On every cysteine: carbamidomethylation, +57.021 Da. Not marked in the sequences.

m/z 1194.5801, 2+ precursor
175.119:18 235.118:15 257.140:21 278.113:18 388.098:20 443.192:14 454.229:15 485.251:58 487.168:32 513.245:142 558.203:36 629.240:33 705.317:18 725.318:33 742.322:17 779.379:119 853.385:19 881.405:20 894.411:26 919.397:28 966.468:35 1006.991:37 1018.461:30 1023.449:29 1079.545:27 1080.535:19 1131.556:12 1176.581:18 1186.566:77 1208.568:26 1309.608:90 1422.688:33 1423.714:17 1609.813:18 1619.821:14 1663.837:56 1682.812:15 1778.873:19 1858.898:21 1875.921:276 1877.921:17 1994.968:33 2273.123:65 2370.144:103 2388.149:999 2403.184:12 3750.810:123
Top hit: DLFHPDQLITGKEDAANNYAR (99%)
PTMs: none | Chemical formula: C104H158N30O35 | Monoisotopic mass: 2387.1506 Da | Cleavages seen: 14 of 20 | Protein: Tubulin alpha chain (NEMVEDRAFT_v1g234521, A7RUX0) | Observed mass: 2387.146 Da | Order taken from the database: G11-K12, A15-A20
Peak assignments:
ion	m/z
y(1)	175.12
y(7)	779.38
y(8)	894.41
y(9)	1023.45
y(11)	1208.57
y(12)	1309.61
y(13)	1422.69
y(15)	1663.84
y(16)	1778.87
y(17)	1875.92
y(18)^2	1006.99
y(19)^2	1080.54
y(20)	2273.12
b(4)	513.25
b(6)	725.32
b(7)	853.39
b(8)	966.47
b(9)	1079.55
y(17)-NH3	1858.90
y(18)-H2O	1994.97
a(4)	485.25
prec	2388.15
internal PDQL	454.23

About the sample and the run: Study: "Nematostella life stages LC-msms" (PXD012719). Sample species: Nematostella vectensis. Proteins were proteolysed with trypsin. Instrument used: Q Exactive. Note that fragments of known charge are reported as if singly charged.